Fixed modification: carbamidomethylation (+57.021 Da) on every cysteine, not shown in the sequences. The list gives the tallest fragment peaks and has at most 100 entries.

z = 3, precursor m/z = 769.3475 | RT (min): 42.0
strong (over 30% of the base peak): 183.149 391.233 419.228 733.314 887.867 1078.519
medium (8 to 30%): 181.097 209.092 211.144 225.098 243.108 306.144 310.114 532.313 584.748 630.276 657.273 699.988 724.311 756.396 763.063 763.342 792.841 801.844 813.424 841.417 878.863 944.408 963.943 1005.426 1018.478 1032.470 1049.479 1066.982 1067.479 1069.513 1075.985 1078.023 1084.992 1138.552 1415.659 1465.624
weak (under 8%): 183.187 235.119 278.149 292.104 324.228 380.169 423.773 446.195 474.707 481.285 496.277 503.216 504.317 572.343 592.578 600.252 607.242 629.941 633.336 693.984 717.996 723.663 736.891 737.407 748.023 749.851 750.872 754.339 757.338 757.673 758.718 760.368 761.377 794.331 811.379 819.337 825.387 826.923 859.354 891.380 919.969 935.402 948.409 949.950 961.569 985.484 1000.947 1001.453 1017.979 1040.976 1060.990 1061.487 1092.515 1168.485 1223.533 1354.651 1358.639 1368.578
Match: (pyro)-QPPLLGDHPAEYGGPHGGYHSH
Est. probability: 0.99
Close rivals: nothing close
Chemical formula: C104H140N30O31
Error: -4.1 ppm
Bond coverage: 18 of 21
Neutral mass: 2305.021 Da
Peak annotations:
- 887.87: y17++
- 419.23: b4+
- 733.31: y14++
- 183.15: internal PL-CO
- 391.23: a4+
- 763.34: p-H2O+++
- 243.11: y2+
- 306.14: b3+
- 209.09: b2+
- 699.99: y20+++
- 801.84: y15++
- 944.41: y18++
- 1067.48: b21-NH3++
- 841.42: b8+
- 1032.47: b20++
- 1075.99: b21++
- 1049.48: y20++
- 657.27: y6+
- 532.31: b5+
- 878.86: y17-H2O++
- 181.10: a2+
- 724.31: y14-H2O++
- 1066.98: b21-H2O++
- 584.75: y11++
- 225.10: y2-H2O+
- 1138.55: b11+
- 1465.62: y14+
- 211.14: internal PL
- 792.84: y15-H2O++
- 310.11: internal GDH
- 1005.43: y10+
- 963.94: b19++
- 813.42: a8+
- 1415.66: b14+
- 1001.45: y19++ isotope
- 825.39: b16++
- 446.20: y8++
- 859.35: y16++
- 503.22: y10++
- 794.33: y7+
- 1168.49: y11+
- 474.71: y9++
- 496.28: internal PLLGD
- 1358.64: b13+
- 235.12: internal HP
- 1000.95: y19++
- 380.17: y3+
- 324.23: internal PLL
- 948.41: y9+
- 504.32: a5+
- 891.38: y8+
- 600.25: y5+
- 633.34: internal PLLGDH
- 1368.58: y13+
- 935.40: y18-H2O++
- 278.15: a3+

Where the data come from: Material from Homo sapiens was analysed. Conditions of this sample: strain: BT-474; material: cultured breast cancer cells; extract: full proteome, hydrophilic strong anion exchange fractionation; fraction: 21. Fragmentation was done with HCD.